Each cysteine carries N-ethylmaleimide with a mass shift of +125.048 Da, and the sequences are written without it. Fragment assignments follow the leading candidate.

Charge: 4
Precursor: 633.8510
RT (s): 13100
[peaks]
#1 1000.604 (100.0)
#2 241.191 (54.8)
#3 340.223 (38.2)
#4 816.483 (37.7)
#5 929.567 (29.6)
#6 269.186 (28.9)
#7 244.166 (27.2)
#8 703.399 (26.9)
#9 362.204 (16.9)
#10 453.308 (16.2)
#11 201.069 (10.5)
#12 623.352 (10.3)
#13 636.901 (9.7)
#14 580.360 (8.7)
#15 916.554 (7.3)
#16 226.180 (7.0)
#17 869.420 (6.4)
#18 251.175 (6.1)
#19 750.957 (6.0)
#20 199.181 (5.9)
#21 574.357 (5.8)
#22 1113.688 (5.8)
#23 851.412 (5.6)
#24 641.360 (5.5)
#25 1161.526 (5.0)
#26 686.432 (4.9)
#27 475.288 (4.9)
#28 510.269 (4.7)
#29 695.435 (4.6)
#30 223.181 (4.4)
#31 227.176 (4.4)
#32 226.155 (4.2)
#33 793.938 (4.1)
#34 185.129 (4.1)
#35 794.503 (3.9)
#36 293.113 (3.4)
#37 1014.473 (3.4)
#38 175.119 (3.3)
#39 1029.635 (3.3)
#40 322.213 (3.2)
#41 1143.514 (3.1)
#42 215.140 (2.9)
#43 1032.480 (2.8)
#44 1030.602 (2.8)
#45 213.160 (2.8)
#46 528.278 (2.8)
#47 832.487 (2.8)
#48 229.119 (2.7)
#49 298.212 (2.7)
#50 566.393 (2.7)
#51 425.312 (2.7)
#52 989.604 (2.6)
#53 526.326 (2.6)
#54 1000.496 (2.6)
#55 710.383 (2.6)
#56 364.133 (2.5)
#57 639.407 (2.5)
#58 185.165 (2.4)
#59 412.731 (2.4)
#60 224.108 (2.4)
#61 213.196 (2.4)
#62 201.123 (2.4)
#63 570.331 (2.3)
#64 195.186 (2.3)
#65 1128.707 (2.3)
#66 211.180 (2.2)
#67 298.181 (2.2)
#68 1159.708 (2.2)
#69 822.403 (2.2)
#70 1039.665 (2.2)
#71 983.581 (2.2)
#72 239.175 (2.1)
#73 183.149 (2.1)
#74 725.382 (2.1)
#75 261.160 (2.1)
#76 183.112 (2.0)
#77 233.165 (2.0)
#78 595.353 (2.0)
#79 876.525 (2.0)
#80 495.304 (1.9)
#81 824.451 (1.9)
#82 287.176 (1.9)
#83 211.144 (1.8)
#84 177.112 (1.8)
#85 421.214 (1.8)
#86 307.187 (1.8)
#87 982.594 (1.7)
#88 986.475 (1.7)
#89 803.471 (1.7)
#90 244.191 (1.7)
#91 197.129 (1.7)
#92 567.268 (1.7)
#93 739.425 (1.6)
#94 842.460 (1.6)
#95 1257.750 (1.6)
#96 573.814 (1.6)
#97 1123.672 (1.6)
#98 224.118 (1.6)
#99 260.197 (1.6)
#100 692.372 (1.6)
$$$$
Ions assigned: y2 (244.166), y7 (876.525), y8 (989.604), y8++ (495.304), y10 (1159.708), y10++ (580.360), y11++ (636.901), y12++ (686.432), y13++ (750.957), y14++ (832.487), b4 (528.278), b5 (641.360), b6 (869.420), b7 (1032.480), b8 (1161.526), y2-H2O (226.155), y3-NH3 (340.223), y4-NH3 (453.308), b4-H2O (510.269), b5-H2O (623.352), b6-H2O (851.412), b7-H2O (1014.473), b8-H2O (1143.514), a2 (215.140)
First choice: ELREICYEVLGLLDKYLIPK (99%)
Mods: only the fixed ones
Formula: C118H190N26O33S
Mass error: +1.6 ppm
Measured neutral mass: 2531.375 Da
Stretches of unproven order: E1-E4, G11-L12, D14-I18, P19-K20

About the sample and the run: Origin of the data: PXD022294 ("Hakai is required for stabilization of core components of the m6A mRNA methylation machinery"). The sample was taken from Drosophila melanogaster. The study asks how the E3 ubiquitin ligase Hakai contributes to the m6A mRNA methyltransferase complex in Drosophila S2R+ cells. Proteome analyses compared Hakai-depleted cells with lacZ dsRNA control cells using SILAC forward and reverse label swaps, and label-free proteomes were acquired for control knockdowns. Conditions of this sample: strain: S2R+; material: cells; genotype: control knockdown (lacZ dsRNA). Cleaved with trypsin. Measured on Q Exactive Plus (HCD).